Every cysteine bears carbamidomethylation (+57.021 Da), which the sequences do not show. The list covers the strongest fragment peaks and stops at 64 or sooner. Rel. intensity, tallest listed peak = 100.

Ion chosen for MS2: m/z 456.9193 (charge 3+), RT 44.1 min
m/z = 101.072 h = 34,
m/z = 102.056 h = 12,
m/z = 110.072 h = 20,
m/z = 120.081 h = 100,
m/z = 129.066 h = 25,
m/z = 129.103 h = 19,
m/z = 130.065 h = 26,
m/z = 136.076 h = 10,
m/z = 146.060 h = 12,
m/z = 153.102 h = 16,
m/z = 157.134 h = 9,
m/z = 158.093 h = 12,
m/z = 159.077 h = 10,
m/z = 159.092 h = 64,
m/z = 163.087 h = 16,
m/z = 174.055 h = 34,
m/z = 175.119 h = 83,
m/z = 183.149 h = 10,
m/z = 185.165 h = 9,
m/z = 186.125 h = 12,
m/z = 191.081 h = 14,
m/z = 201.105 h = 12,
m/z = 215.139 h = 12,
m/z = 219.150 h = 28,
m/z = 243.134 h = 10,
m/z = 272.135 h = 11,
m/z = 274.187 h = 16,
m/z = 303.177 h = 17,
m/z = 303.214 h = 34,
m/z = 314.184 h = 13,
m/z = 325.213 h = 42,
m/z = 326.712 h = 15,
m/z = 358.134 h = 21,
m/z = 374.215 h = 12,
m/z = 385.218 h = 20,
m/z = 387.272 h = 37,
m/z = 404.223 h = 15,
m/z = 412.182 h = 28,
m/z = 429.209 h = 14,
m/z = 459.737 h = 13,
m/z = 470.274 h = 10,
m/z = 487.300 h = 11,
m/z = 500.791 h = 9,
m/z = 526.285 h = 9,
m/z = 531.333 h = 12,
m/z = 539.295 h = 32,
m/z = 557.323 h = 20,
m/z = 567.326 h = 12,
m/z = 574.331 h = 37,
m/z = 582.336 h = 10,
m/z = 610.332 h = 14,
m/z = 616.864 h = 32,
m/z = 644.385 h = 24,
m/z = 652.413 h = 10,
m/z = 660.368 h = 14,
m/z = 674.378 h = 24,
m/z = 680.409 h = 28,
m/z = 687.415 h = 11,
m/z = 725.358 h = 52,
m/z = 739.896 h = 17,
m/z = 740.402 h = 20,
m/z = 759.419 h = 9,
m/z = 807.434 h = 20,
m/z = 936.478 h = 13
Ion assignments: y1 175.119 | imm W 159.092 | b7 725.358 | y3 387.272 | b5 539.295 | y5 644.385 | b3 385.218 | y2 274.187 | b6 610.332 | y5-NH3^2+ 314.184 | y1-NH3 158.093 | b2 272.135 | a6 582.336 | y6 759.419
Peptide candidates:
* RDLPGADWAIVR	0.99
Modified residues: none
Elemental formula: C61H97N19O17
Precursor mass error: +3.7 ppm
Backbone bonds with an ion: 8 of 11
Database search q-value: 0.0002
Organism: Frankia alni
Observed mass: 1367.736 Da
Residues the ladder does not order: R1-D2, P4-G5, W8-A9
Likely co-fragmented peptide: VVRDPLLSALQR (3+, m/z 456.28): y2 303.177 | b4 470.274 | y4 487.300 | b5 567.326 | y5 574.331 | b6 680.409 | y6 687.415

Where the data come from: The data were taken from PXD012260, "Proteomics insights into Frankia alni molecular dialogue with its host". This sample is of Frankia alni ACN14a origin. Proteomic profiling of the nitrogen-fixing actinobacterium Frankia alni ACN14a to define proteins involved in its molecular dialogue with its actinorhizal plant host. The sample: strain: ACN14a. For digestion, trypsin was used. Acquisition was done on Q Exactive.